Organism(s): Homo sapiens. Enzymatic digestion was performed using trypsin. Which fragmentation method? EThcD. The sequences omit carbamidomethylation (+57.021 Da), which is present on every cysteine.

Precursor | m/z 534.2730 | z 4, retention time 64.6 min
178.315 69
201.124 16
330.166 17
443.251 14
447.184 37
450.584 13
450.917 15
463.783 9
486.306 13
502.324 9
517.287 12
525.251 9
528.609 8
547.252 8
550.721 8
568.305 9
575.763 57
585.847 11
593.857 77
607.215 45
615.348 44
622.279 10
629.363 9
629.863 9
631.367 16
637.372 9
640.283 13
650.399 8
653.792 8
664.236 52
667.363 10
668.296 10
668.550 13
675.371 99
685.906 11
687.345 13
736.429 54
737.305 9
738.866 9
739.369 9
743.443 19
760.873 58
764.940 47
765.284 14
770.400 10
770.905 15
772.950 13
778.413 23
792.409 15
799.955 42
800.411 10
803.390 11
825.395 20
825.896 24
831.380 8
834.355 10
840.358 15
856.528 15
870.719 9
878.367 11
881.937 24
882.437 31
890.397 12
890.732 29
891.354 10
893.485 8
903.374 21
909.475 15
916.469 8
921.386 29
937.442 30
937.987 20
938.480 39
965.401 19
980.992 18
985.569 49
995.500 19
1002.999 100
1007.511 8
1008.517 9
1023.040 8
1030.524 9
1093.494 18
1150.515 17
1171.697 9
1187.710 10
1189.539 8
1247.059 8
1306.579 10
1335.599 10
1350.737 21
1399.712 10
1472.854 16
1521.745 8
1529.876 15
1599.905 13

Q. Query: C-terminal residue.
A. The residue is lysine (K).

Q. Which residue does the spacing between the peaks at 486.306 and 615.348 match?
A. The observed gap, 129.042, agrees with the residue mass of glutamate (E), 129.043.

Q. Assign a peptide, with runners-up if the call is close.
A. QDGECGTLSKGELKELLEK
Confidence: 0.99

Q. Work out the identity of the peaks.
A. 201.124 [int(LS)]; 447.184 [c4]; 486.306 [z4]; 502.324 [y4]; 547.252 [c10 2+]; 575.763 [c11 2+]; 585.847 [z10 2+]; 593.857 [y10 2+]; 607.215 [c5]; 615.348 [z5]; 629.363 [z11 2+]; 629.863 [z11 2+ isotope]; 631.367 [y5]; 637.372 [y11 2+]; 640.283 [c12 2+]; 664.236 [c6]; 685.906 [z12 2+]; 736.429 [z13 2+]; 743.443 [z6]; 760.873 [c14 2+]; 764.940 [z14 2+]; 765.284 [c7]; 772.950 [y14 2+]; 825.395 [c15 2+]; 825.896 [c15 2+ isotope]; 856.528 [z7]; 878.367 [c8]; 881.937 [c16 2+]; 882.437 [c16 2+ isotope]; 909.475 [z16 2+]; 937.987 [z17 2+]; 938.480 [c17 2+]; 965.401 [c9]; 985.569 [z8]; 995.500 [z18 2+]; 1002.999 [c18 2+]; 1093.494 [c10]; 1150.515 [c11]; 1171.697 [z10+H]; 1472.854 [z13+H]; 1529.876 [z14+H]

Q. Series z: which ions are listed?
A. z4, z5, z6, z7, z8, z10, z11, z12, z13, z14, z16, z17 and z18.

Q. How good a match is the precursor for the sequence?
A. The calculated m/z equals 534.2729; accordingly, the error equals +0.3 ppm.

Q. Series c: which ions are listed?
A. c4, c5, c6, c7, c8, c9, c10, c11, c12, c14, c15, c16, c17 and c18.

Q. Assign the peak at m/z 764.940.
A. m/z 764.940 represents z14 2+, namely the last 14 residues (GTLSKGELKELLEK), charge 2+.